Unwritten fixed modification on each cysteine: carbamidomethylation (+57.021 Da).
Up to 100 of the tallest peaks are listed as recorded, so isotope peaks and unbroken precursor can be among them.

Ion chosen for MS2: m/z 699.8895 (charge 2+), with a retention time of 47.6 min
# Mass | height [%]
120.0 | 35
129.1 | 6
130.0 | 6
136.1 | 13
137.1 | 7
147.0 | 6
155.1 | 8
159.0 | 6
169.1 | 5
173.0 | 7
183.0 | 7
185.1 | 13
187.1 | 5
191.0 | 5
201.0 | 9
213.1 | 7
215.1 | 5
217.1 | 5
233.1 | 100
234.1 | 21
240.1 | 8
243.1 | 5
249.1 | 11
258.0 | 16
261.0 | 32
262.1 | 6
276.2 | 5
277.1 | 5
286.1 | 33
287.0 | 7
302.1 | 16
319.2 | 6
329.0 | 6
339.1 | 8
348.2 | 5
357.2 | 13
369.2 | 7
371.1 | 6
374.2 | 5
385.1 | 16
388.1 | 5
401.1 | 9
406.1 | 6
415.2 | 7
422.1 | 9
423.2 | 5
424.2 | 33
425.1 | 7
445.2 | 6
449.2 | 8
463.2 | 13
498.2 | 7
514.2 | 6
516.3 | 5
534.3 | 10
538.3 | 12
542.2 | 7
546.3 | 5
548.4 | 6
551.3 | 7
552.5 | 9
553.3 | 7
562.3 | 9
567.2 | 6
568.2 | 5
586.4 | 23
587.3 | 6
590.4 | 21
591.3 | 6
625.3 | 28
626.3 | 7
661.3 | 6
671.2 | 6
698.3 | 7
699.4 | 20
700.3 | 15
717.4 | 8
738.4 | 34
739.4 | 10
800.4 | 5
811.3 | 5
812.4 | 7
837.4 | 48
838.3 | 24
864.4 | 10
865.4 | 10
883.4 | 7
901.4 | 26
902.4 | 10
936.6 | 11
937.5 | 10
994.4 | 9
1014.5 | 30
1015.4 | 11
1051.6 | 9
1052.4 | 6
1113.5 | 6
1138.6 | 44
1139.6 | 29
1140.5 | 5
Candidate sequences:
1. FISDVVISNPATK(+8.01): 0.99
Modifications: a heavy SILAC label on K13
Mass error: -0.1 ppm
Bonds covered: 9 of 12
From protein: eIF-2-alpha kinase activator GCN1 (GCN1, P33892)
Organism: Saccharomyces cerevisiae
Observed mass: 1397.764 Da
Interpreted peaks:
mz,ion
155.1,y1
424.2,y4
538.3,y5
625.3,y6
738.4,y7
837.4,y8
936.6,y9
1051.6,y10
1138.6,y11
261.0,b2
348.2,b3
463.2,b4
562.3,b5
661.3,b6
406.1,y4-H2O
243.1,b2-H2O
445.2,b4-H2O
233.1,a2
534.3,a5
425.1,y4 isotope
626.3,y6 isotope
739.4,y7 isotope
838.3,y8 isotope
1052.4,y10 isotope
1139.6,y11 isotope

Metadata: Material from Saccharomyces cerevisiae was analysed. Conditions of this sample: material: chromatin fraction. Peptides were produced with trypsin as the protease. Acquisition details: instrument Orbitrap Fusion, fragmentation HCD. Fragment masses are of low resolution, good to about 0.5 m/z.